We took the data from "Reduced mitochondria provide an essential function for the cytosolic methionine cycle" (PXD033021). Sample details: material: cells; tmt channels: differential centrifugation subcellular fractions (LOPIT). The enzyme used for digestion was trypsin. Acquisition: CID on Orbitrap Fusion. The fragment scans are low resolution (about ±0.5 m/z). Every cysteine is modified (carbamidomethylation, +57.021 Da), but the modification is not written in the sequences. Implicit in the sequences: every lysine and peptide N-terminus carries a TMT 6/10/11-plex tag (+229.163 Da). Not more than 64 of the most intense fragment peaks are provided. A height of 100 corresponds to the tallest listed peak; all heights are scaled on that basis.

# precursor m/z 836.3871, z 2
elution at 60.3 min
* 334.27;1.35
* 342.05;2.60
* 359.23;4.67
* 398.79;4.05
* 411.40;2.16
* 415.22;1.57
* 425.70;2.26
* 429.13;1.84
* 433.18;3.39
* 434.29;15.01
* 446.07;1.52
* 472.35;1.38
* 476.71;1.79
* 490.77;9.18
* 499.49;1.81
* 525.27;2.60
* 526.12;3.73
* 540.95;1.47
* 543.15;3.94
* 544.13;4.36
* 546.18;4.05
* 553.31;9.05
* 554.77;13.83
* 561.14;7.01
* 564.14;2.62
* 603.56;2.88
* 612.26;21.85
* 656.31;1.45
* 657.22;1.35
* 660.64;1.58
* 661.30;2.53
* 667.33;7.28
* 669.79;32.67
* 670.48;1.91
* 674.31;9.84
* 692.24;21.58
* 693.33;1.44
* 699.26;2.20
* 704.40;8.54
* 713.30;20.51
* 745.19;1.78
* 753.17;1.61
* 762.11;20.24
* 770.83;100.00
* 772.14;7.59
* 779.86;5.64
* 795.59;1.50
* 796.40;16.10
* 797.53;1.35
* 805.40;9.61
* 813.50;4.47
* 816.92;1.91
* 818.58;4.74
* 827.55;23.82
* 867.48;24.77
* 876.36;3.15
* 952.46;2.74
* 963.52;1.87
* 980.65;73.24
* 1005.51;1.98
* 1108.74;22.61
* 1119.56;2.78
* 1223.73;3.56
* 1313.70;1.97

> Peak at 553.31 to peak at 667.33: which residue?
The distance between the peaks is 114.02, which fits the residue mass of asparagine (N), 114.04.

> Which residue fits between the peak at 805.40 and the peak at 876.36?
The gap equals 70.96 and corresponds to alanine (A), which has a residue mass of 71.04.

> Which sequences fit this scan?
- EGHNEAIQDDSDI (very high, 99%)

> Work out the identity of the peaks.
b12(2+) = 770.83; b7 = 980.65; b10(2+) = 669.79; b6 = 867.48; precursor-H2O(2+) = 827.55; b8 = 1108.74; b9(2+) = 612.26; y6 = 692.24; b11(2+) = 713.30; b5 = 796.40; b6(2+) = 434.29; b8(2+) = 554.77; y6-H2O = 674.31; y7 = 805.40; b7(2+) = 490.77; b3 = 553.31; b11-H2O(2+) = 704.40; b4 = 667.33; b1 = 359.23; y5-H2O = 546.18; b9 = 1223.73; y8 = 876.36; y10 = 1119.56; a7 = 952.46; y5 = 564.14; a3 = 525.27; y6 13C = 693.33; b5 13C = 797.53

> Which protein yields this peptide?
Polysaccharide biosynthesis domain-containing protein (PAPYR_4281, A0ABQ8UM80), residues 190 to 202.

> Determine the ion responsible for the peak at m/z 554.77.
Ion b8(2+) is the peak at m/z 554.77: the first 8 residues (EGHNEAIQ), charge 2+.

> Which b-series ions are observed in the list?
b1, b3, b4, b5, b6, b7, b8, b9, b10, b11 and b12.

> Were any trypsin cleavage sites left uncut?
It has none.